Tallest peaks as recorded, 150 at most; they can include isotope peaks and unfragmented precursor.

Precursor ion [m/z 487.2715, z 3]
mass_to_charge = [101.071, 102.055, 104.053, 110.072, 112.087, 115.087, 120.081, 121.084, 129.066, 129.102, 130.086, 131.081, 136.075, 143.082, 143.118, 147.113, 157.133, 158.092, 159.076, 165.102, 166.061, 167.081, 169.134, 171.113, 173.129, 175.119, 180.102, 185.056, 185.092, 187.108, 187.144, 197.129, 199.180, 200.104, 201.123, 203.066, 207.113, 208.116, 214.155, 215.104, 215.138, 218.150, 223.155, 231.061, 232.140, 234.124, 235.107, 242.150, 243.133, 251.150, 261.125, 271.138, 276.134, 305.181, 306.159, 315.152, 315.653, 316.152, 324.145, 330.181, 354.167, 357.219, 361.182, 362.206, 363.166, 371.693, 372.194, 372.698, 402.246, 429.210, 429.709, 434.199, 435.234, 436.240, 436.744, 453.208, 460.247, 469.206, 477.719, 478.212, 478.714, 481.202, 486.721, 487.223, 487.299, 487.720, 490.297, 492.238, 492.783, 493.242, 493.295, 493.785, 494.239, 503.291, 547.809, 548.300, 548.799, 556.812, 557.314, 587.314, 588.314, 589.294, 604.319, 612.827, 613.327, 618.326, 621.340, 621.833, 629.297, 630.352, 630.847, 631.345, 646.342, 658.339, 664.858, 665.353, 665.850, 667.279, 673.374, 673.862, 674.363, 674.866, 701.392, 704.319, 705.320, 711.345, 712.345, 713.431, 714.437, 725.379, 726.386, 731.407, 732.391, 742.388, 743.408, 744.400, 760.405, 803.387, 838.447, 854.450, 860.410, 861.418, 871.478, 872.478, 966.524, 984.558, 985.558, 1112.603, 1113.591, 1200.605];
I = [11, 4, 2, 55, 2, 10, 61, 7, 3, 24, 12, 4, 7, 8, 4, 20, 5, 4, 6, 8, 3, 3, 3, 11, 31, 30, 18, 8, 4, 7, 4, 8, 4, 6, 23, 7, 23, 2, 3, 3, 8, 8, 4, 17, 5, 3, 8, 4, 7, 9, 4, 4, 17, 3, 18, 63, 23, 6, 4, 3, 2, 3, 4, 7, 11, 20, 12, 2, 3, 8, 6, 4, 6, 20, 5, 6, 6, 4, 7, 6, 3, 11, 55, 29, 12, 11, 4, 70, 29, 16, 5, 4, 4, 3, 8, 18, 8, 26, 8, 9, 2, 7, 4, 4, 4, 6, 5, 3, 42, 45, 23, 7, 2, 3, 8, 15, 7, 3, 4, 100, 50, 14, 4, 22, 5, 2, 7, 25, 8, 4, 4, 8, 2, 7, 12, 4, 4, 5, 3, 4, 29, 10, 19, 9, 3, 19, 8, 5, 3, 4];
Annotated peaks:
147.113  y1
218.150  y2
305.181  y3
362.206  y4
587.314  y6
871.478  y8
436.240  y8²⁺
984.558  y9
492.783  y9²⁺
556.812  y10²⁺
630.352  y11²⁺
673.862  y12²⁺
201.123  b2
621.833  b11²⁺
129.102  y1-H2O
130.086  y1-NH3
726.386  y7-NH3
854.450  y8-NH3
547.809  y10-H2O²⁺
548.300  y10-NH3²⁺
621.340  y11-H2O²⁺
664.858  y12-H2O²⁺
665.353  y12-NH3²⁺
330.181  b3-H2O
612.827  b11-H2O²⁺
173.129  a2
363.166  internal-SFQ
101.071  imm(Q)
112.087  imm(R-NH3)
120.081  imm(F)
121.084  imm(F) 13C
436.744  y8²⁺ 13C
548.799  y10-NH3²⁺ 13C
557.314  y10²⁺ 13C
588.314  y6 13C
613.327  b11-H2O²⁺ 13C
665.850  y12-NH3²⁺ 13C
674.363  y12²⁺ 13C
674.866  y12²⁺ 13C2
872.478  y8 13C
985.558  y9 13C
Ranking: {"ISFQIQRPQGSAK": "near certain, 99%"}
Modified residues: none | Theoretical neutral mass: 1458.7943 Da | Explained intensity: 38% | Cleavages seen: 10 of 12 | Taxon: Paracoccus denitrificans | Observed mass: 1458.793 Da
Looks chimeric with: DDLHWMR (2+, m/z 486.72): y1 175.119, b2 231.061, y2 306.159, b4 481.202, y3 492.238, y4 629.297, b5 667.279

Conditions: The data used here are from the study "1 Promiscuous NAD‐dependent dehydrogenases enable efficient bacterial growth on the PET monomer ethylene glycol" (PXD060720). The sample material stems from Paracoccus denitrificans SD1. Sample details: material: cells. Enzyme used for proteolysis: trypsin. These are HCD spectra acquired on Orbitrap Exploris 480.